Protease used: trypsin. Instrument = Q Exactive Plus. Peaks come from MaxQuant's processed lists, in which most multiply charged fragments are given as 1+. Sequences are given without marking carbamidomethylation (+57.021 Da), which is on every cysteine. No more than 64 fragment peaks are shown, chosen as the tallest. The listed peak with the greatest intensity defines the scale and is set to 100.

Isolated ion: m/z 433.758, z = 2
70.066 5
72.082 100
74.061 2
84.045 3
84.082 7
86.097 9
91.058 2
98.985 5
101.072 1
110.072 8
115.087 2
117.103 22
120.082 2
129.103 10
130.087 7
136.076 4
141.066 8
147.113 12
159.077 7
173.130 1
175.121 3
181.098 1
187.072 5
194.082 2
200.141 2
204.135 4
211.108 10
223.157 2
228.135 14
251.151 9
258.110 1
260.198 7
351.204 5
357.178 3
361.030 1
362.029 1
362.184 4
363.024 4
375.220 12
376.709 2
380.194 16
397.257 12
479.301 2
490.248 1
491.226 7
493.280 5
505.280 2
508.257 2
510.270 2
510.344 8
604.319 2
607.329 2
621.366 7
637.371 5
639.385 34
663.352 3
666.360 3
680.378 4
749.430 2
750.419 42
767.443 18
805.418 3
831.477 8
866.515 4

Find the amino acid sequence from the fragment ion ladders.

The precursor's neutral mass is 865.501 Da, given m/z 433.758 and charge 2+.

The y ladder begins at 19.018 (water plus a proton) and is read from the C-terminus:
y1 147.113: +128.095 = K
y2 260.198: +113.085 = L/I
y3 397.257: +137.059 = H
y4 510.344: +113.087 = L/I
y5 639.385: +129.041 = E
y6 767.443: +128.058 = Q
The whole peptide (MH+) lies 99.07 above the last y ion, matching V

b ions in order from the N-terminus, measured from a proton (1.007):
b2 228.135: +227.128 = perhaps A + R, or L/I + N, or Q + V (order unknown)
b3 357.178: +129.043 = E

The peptide matched here is VQEIHIK; its mass is calculated as 865.502 Da. The mass differences alone cannot distinguish L from I.

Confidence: 99%
Peak identities: immonium V (72.082) | y6-17 (750.419) | y5 (639.385) | y6 (767.443) | EIH internal (380.194) | b2 (228.135) | y3 (397.257) | y6-18^2+ (375.220) | y1 (147.113) | b2-17 (211.108) | y1-18 (129.103) | immonium L/I (86.097) | IH internal (251.151) | y4 (510.344) | immonium H (110.072) | immonium K-17 (84.082) | y2 (260.198) | y1-17 (130.087) | EIHI internal (493.280) | EIH-18 internal (362.184) | p (866.515) | immonium E-18 (84.045) | b3 (357.178) | y6-18 (749.430) | QEIH internal (508.257) | a2 (200.141) | IH-28 internal (223.157) | QE internal (258.110) | immonium Q (101.072)